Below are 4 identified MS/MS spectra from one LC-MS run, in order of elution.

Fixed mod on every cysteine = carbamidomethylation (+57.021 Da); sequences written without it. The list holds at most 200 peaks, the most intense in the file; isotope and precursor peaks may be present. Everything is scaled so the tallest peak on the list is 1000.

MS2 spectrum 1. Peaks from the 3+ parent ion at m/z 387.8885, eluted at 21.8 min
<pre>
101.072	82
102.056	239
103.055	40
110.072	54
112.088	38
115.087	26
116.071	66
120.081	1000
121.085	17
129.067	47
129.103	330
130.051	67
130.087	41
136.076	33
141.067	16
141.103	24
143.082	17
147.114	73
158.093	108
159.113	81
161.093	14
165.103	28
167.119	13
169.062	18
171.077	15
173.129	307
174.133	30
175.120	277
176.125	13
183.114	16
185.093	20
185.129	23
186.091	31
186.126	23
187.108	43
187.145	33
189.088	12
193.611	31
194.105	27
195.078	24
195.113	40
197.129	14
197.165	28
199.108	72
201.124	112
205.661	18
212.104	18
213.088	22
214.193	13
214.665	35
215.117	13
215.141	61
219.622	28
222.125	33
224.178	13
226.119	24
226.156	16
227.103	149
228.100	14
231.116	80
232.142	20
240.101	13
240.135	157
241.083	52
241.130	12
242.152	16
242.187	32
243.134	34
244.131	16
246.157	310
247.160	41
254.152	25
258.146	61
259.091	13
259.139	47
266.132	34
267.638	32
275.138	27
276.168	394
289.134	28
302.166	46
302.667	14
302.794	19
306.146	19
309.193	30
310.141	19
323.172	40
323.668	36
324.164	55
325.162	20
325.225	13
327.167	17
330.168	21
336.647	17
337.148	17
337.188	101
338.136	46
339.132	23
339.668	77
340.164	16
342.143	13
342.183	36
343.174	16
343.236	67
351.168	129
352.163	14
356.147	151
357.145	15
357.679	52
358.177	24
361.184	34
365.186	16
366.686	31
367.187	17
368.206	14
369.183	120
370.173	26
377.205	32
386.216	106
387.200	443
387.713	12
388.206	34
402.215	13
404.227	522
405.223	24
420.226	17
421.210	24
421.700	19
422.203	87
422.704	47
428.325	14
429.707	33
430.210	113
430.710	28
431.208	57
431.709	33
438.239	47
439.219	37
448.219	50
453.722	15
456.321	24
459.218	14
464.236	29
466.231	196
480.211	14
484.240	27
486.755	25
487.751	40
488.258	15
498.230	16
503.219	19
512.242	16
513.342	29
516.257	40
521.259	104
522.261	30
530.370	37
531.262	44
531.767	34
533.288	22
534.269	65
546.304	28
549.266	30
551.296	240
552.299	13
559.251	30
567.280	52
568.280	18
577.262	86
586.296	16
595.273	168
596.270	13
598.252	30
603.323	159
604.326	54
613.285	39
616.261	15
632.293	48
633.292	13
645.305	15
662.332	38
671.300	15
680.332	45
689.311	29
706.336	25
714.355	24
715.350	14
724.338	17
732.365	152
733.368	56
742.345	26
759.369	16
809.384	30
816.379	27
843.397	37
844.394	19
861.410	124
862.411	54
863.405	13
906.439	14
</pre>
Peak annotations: imm. Q (101.072); imm. E (102.056); y1-H2O (129.103); y1-NH3 (130.087); y1 (147.114); a2 (214.193); b2-H2O (224.178); b2 (242.187); y2-H2O (258.146); y6(2+) (325.162); b3-H2O (325.225); b3 (343.236); y3 (377.205); a4 (428.325); b4 (456.321); y4 (464.236); b5 (513.342); y5 (521.259); y5 13C (522.261); y6-NH3 (632.293); y6-NH3 13C (633.292); y7-NH3 (689.311); y7 (706.336)
Rank 1: KITIGQGSTEK (90%)
Share of listed intensity explained: 12%
Probably co-isolated: VSLEEGGKDAR/3 at m/z 387.54, with y1 (175.120); b2 (187.108); y2 (246.157); y3 (361.184); y5 (546.304); y6 (603.323); y7 (732.365); y8 (861.410)

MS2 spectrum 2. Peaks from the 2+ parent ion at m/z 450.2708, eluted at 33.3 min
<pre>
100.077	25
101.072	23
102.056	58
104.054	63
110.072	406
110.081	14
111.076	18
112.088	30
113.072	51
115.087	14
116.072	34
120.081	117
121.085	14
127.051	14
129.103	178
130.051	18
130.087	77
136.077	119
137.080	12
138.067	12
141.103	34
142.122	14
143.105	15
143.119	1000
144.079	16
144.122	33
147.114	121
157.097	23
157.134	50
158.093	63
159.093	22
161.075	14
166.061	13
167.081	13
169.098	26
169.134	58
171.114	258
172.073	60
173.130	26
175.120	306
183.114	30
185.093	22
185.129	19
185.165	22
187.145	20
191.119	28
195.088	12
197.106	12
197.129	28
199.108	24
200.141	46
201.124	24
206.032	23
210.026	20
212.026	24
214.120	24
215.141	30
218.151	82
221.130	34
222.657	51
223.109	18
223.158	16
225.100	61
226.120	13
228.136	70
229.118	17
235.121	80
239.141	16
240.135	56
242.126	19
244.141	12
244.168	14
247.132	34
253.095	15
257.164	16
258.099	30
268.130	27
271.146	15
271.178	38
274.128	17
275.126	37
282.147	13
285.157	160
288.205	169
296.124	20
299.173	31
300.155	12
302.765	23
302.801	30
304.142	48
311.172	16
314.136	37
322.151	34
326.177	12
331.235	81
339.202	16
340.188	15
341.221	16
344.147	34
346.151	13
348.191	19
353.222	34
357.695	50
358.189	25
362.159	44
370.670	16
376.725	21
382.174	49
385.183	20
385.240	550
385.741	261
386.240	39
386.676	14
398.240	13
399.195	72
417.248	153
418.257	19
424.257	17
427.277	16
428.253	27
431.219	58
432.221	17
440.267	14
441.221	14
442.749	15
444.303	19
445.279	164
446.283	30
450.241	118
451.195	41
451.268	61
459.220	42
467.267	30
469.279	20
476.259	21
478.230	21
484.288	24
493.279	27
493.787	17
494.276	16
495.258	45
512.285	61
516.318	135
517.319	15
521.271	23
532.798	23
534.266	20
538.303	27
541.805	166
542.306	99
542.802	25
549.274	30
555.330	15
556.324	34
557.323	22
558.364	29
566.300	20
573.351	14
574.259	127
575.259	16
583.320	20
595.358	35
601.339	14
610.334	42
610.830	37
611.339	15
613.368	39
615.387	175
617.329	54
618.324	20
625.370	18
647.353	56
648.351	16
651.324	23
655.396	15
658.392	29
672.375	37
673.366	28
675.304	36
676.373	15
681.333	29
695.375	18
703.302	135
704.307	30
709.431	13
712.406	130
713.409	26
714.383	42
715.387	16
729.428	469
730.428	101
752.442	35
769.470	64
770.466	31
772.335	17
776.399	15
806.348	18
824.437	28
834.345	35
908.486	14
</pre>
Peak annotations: y1-H2O (129.103); y1-NH3 (130.087); a2 (143.119); a2 13C (144.122); y1 (147.114); b2 (171.114); y2-H2O (200.141); y2-NH3 (201.124); y2 (218.151); a3 (257.164); b3-NH3 (268.130); b3 (285.157); internal NLA (299.173); y3 (331.235); internal INL (341.221); internal GINL (398.240); y4-NH3 (428.253); y4 (445.279); y4 13C (446.283); y5 (558.364); y6 (615.387); y7-NH3 (712.406); y7-NH3 13C (713.409); y7 (729.428); y7 13C (730.428)
Rank 1: AVNGINLAK (99%)
Share of listed intensity explained: 31%

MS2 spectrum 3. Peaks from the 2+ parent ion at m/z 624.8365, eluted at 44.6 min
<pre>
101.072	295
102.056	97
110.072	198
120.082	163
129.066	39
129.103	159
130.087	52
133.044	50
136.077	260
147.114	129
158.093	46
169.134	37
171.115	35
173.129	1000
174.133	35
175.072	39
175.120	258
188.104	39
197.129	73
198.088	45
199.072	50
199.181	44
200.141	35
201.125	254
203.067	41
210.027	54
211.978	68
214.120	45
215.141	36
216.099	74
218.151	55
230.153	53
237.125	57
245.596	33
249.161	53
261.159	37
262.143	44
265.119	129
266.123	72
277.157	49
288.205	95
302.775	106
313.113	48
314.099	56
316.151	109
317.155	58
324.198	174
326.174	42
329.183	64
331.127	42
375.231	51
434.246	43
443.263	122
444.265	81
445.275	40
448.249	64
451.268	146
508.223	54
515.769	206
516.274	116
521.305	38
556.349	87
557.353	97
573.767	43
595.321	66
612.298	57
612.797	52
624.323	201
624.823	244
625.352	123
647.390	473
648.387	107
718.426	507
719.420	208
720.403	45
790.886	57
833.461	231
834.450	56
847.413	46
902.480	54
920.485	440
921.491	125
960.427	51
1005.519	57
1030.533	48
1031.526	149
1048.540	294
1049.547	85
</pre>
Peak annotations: imm. Q (101.072); imm. Y (136.077); y1-NH3 (158.093); internal PV-CO (169.134); a2 (173.129); a2 13C (174.133); internal SD-CO (175.072); y1 (175.120); internal QS-CO (188.104); internal PV (197.129); internal QS-H2O (198.088); b2 (201.125); internal SD (203.067); internal QS (216.099); internal YL-CO (249.161); internal YL (277.157); y2 (288.205); internal QSD-H2O (313.113); y5(2+) (324.198); b3 (329.183); internal QSD (331.127); y3-NH3 (434.246); y3 (451.268); y9-H2O(2+) (515.769); y9-H2O(2+) 13C (516.274); y5 (647.390); y6 (718.426); y7 (833.461); y8-H2O (902.480); y8 (920.485); y8 13C (921.491); y9-H2O (1030.533); y9-NH3 (1031.526); y9 (1048.540); y9 13C (1049.547)
Rank 1: SIQSDAPVYLR (99%)
Share of listed intensity explained: 59%

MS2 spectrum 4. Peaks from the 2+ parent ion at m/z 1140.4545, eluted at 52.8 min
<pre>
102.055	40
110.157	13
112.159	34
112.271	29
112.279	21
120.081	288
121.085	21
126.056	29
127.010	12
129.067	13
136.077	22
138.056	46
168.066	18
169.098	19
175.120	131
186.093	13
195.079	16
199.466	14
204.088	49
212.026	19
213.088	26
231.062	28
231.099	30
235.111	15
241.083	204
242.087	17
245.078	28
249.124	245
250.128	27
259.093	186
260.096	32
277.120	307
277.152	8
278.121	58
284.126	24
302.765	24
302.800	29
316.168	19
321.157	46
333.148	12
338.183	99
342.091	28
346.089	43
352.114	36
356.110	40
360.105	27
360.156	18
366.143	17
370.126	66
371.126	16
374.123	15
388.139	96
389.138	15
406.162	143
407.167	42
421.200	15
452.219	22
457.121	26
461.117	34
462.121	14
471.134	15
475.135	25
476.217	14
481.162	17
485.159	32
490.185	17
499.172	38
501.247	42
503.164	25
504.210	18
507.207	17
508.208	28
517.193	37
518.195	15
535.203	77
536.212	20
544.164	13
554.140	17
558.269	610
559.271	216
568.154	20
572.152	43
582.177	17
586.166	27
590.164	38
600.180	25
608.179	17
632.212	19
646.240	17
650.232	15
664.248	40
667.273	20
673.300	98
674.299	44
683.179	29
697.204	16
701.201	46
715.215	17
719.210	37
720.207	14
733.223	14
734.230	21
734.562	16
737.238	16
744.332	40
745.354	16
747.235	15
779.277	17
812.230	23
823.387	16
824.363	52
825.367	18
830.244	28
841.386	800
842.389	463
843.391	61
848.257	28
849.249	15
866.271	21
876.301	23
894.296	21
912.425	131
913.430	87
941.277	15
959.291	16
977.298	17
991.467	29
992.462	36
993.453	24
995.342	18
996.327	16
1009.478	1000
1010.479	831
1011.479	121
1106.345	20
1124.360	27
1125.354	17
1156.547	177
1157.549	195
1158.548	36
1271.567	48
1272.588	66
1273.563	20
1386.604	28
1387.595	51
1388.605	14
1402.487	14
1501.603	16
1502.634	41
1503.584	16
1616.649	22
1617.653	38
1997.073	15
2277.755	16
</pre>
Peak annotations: imm. E (102.055); imm. F (120.081); imm. F 13C (121.085); imm. Y (136.077); internal PA (169.098); y1 (175.120); internal DD (231.062); internal EE-CO (231.099); internal EE-H2O (241.083); internal EE-H2O 13C (242.087); internal ED (245.078); a2 (249.124); a2 13C (250.128); internal EE (259.093); internal EE 13C (260.096); b2 (277.120); b2 13C (278.121); internal PAD (284.126); internal FPA (316.168); y2-NH3 (321.157); y2 (338.183); internal EDD-H2O (342.091); internal DDD (346.089); internal EED-H2O (356.110); internal EDD (360.105); internal DFP (360.156); internal EEE-H2O (370.126); internal EED (374.123); internal EEE (388.139); b3 (406.162); b3 13C (407.167); internal PAPAD (452.219); internal DDDD (461.117); internal DDDD 13C (462.121); internal EDDD (475.135); y3 (501.247); internal EEED (503.164); internal PADGY (504.210); a4 (507.207); b4-H2O (517.193); b4-H2O 13C (518.195); b4 (535.203); y4 (558.269); y4 13C (559.271); b5-H2O (646.240); b5 (664.248); internal PADGYY (667.273); y5 (673.300); y5 13C (674.299); y6 (744.332); b6 (779.277); y7-NH3 (824.363); y7-NH3 13C (825.367); y7 (841.386); y7 13C (842.389); y7 13C2 (843.391); b7-H2O (876.301); b7 (894.296); y8 (912.425); y8 13C (913.430); y9-H2O (991.467); y9-NH3 (992.462); y9 (1009.478); y9 13C (1010.479); y9 13C2 (1011.479); b9-H2O (1106.345); b9 (1124.360); b9 13C (1125.354); y10 (1156.547); y10 13C (1157.549); y10 13C2 (1158.548); y11 (1271.567); y12 (1386.604); y14 (1616.649); y14 13C (1617.653)
Rank 1: FEEEEDDDDFPAPADGYYR (99%)
Share of listed intensity explained: 82%
Protein: Synaptic vesicle glycoprotein 2A (Sv2a, Q02563)

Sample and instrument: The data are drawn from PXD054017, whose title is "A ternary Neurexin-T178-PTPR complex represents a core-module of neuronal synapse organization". Organisms in this study: Mus musculus and Rattus norvegicus. Enzyme: trypsin. Peptides were fragmented with HCD.